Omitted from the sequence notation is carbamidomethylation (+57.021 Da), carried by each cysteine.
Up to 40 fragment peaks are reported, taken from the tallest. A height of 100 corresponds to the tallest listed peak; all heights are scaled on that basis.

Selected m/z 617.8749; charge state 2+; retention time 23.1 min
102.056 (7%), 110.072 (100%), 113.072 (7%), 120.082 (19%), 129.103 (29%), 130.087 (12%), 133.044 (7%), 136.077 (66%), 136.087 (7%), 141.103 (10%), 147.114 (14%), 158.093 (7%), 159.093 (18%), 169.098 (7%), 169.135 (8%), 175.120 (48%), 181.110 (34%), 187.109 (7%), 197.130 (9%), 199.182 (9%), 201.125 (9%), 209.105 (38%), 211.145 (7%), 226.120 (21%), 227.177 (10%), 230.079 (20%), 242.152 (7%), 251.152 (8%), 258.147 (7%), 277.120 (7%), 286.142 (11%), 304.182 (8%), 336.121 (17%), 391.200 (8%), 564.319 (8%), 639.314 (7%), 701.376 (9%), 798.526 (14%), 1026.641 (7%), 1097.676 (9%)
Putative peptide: HAIDGLIQVIR (confidence 90%)
Modifications: none; Formula: C55H95N17O15; Theoretical neutral mass: 1233.7194 Da; Precursor error: +12.9 ppm; Matched intensity: 46%; Backbone bonds with an ion: 4 of 10; Order taken from the database: I3-D4, G5-I10
Explained peaks:
  175.120 y1
  798.526 y7
  1026.641 y9
  1097.676 y10
  209.105 b2
  158.093 y1-NH3
  304.182 b3-H2O
  181.110 a2
  199.182 int(LI-CO)
  227.177 int(LI)
  242.152 int(IQ)
  286.142 int(IDG)
  110.072 H immonium

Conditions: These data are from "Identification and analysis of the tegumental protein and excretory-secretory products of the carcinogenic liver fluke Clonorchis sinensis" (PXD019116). Organisms in this study: Rattus norvegicus and Clonorchis sinensis. Sample details: time: adult stage. Cleaved with trypsin. Instrument used: LTQ Orbitrap Elite.